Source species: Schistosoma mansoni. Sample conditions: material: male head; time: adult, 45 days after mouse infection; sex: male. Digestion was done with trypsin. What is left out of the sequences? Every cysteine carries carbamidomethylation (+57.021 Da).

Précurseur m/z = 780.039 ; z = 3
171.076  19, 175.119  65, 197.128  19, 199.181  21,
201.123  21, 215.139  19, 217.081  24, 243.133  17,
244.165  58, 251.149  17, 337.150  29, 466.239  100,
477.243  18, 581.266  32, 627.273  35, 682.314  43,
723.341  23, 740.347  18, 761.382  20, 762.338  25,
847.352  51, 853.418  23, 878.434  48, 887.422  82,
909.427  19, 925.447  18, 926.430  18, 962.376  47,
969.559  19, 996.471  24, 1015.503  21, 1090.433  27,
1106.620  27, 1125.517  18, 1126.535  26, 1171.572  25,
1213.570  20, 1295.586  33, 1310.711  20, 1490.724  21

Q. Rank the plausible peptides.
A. TDSVSIHGQAESTFVPTDSGFR (0.98)

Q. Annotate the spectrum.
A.
y1+: 175.12
y4+: 466.24
y5+: 581.27
y6+: 682.31
y8+: 878.43
y11+: 1213.57
b2+: 217.08
b10+: 996.47
b11+: 1125.52
y7-NH3+: 762.34
b13-H2O+: 1295.59
int VP: 197.13
int SI: 201.12
int IH: 251.15